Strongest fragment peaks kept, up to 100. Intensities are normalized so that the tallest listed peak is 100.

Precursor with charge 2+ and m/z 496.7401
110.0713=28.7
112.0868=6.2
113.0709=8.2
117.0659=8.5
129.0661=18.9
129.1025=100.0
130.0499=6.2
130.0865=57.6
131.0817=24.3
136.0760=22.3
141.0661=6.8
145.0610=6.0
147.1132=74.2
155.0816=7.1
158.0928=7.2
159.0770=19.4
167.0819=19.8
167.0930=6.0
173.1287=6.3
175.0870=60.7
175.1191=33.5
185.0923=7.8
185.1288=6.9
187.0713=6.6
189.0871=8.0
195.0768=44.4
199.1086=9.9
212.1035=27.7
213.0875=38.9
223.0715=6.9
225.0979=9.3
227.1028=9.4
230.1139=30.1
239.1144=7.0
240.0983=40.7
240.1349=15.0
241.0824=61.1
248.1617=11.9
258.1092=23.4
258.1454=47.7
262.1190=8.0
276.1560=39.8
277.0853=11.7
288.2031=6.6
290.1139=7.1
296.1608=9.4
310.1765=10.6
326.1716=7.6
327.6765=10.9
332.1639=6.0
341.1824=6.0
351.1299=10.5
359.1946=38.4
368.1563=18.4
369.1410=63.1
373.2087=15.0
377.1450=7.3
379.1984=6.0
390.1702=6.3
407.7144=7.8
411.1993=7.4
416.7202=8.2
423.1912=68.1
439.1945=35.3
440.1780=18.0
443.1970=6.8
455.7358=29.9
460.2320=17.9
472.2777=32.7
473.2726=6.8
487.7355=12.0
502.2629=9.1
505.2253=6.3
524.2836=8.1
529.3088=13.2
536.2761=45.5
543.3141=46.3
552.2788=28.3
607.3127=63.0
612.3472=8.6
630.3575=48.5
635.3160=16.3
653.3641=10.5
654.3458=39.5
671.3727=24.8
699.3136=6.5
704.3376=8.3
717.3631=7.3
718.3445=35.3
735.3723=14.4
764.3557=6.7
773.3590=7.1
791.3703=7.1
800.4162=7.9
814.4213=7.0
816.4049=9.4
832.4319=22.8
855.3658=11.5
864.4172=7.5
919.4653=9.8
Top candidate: QEQALM(+15.99)EK
Posterior probability: 99%
Monoisotopic mass: 991.4644 Da
Error: +1.2 ppm
Cleavages seen: 7 of 7
Organism: Homo sapiens
Observed mass: 991.466 Da
Order taken from the database: none
Assigned peaks:
m/z 129.1025: y1-H2O+
m/z 130.0865: y1-NH3+
m/z 147.1132: y1+
m/z 230.1139: a2+
m/z 240.0983: b2-H2O+
m/z 241.0824: b2-NH3+
m/z 258.1092: b2+
m/z 258.1454: y2-H2O+
m/z 276.1560: y2+
m/z 332.1639: internal-ALM(+15.99)
m/z 359.1946: y3-CH4SO+
m/z 368.1563: b3-H2O+
m/z 369.1410: b3-NH3+
m/z 390.1702: internal-LM(+15.99)E
m/z 423.1912: y3+
m/z 439.1945: b4-H2O+
m/z 440.1780: b4-NH3+
m/z 472.2777: y4-CH4SO+
m/z 487.7355: precursor-H2O++
m/z 536.2761: y4+
m/z 543.3141: y5-CH4SO+
m/z 552.2788: b5-H2O+
m/z 607.3127: y5+
m/z 671.3727: y6-CH4SO+
m/z 699.3136: b6-H2O+
m/z 717.3631: y6-H2O+
m/z 718.3445: y6-NH3+
m/z 735.3723: y6+
m/z 800.4162: y7-CH4SO+
m/z 864.4172: y7+

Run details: The sample was taken from Homo sapiens. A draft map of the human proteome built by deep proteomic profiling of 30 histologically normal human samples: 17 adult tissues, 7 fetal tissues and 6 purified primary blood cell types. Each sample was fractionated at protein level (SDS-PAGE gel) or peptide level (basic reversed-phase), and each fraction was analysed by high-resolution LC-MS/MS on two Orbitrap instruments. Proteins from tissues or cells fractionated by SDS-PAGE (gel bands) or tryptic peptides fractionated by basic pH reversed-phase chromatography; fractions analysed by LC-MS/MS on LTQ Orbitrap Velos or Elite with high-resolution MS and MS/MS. Conditions of this sample: clinical group: histologically normal; time: adult; material: frontal cortex; extract: SDS-PAGE gel protein fractionation; method: gel fractionation, LTQ Orbitrap Elite; fraction: 06. The digest was prepared with trypsin. Fragmentation by HCD.